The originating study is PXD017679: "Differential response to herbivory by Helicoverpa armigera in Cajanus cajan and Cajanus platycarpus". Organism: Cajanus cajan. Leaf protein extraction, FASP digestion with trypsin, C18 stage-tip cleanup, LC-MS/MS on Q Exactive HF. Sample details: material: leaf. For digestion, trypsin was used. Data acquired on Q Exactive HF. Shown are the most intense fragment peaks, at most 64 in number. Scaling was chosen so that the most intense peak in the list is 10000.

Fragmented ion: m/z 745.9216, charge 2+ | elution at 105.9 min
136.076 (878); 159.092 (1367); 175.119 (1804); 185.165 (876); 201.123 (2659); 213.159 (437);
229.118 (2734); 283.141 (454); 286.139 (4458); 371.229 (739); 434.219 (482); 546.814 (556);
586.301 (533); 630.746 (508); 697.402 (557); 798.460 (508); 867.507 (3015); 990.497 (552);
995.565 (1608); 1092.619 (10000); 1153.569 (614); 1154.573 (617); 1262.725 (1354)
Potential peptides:
- VEGLPQGLYFLVR	confident, 99%
PTMs: none
Calculated monoisotopic mass: 1489.8293 Da
Precursor error: -0.4 ppm
Explained intensity: 84%
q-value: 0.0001
From protein: Nitroreductase domain-containing protein (KK1_021166, A0A151UC94)
Residues: 459-471
Species: Cajanus cajan
Precursor neutral mass: 1489.829 Da
Order not shown by the fragments: V1-E2, G7-L8, Y9-V12
Ions assigned: 136.076 immonium Y, 175.119 y1, 185.165 internal LV-CO, 201.123 a2, 213.159 internal LV, 229.118 b2, 283.141 internal PQG, 286.139 b3, 546.814 y9++, 697.402 y5, 867.507 y7, 995.565 y8, 1092.619 y9, 1262.725 y11